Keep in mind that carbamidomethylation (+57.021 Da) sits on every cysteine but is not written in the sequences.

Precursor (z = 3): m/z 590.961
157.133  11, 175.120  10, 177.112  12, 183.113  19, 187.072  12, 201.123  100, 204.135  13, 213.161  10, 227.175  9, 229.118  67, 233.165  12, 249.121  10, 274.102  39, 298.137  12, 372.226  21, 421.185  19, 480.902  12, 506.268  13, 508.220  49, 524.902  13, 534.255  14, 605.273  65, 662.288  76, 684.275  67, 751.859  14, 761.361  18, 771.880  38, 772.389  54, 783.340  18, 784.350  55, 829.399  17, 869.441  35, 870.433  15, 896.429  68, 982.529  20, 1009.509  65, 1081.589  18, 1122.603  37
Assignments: no assignments
ID: none found
Observed mass: 1769.861 Da

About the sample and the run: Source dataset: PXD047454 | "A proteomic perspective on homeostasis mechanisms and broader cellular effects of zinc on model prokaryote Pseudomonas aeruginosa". The sample derives from Pseudomonas aeruginosa PAO1. Sample conditions: material: cells; medium: M9 minimal medium; time: 16 h (mid-log phase). The sample was digested using trypsin. The instrument in this experiment was Q Exactive.